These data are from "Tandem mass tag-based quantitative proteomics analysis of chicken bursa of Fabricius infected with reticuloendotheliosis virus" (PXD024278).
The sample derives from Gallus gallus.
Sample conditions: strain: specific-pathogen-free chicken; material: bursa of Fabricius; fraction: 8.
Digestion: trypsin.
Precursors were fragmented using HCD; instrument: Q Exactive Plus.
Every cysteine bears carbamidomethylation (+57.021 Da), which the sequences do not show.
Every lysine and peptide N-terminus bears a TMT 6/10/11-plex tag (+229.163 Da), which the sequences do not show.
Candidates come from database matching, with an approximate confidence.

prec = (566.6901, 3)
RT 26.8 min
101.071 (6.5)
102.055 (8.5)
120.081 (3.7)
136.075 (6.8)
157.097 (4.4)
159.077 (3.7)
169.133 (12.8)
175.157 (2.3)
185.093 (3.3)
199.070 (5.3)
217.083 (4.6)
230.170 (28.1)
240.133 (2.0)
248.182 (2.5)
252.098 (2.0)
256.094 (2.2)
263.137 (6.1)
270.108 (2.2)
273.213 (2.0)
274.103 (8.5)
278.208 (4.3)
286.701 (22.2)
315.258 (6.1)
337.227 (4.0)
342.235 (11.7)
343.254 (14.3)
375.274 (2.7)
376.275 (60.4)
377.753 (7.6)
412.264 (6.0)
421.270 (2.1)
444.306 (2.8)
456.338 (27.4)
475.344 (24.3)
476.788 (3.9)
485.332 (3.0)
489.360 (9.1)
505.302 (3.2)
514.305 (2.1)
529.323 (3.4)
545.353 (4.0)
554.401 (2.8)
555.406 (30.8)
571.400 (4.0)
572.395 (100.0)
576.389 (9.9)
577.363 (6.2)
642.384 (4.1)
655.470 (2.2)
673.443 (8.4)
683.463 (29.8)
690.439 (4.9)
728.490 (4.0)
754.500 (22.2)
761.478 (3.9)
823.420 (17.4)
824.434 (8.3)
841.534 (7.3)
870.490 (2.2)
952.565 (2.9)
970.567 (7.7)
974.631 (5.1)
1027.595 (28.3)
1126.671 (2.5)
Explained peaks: 376.275 (y1 +K) | 475.344 (y2 +V) | 572.395 (y3 +P) | 286.701 (y3^2+) | 728.490 (y5 +GV) | 343.254 (b1 +L) | 456.338 (b2 +I) | 555.406 (b3 +V) | 683.463 (b4 +Q) | 754.500 (b5 +A) | 841.534 (b6 +S) | 970.567 (b7 +E) | 1027.595 (b8 +G) | 1126.671 (b9 +V) | 952.565 (b7-H2O) | 315.258 (a1) | 655.470 (a4) | 157.097 (int. GV) | 159.077 (int. AS) | 199.070 (int. SE-H2O) | 217.083 (int. SE) | 256.094 (int. SEG-H2O) | 274.103 (int. SEG) | 101.071 (immonium Q) | 102.055 (immonium E) | 230.170 (tag ion)
ID: LIVQASEGVPVK (confidence 0.99)
Theoretical neutral mass: 1697.0493 Da; Precursor error: -0.5 ppm; Intensity explained: 71%; Bond coverage: 11 of 11; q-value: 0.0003; Organism: Gallus gallus; Measured neutral mass: 1697.048 Da; Order not shown by the fragments: none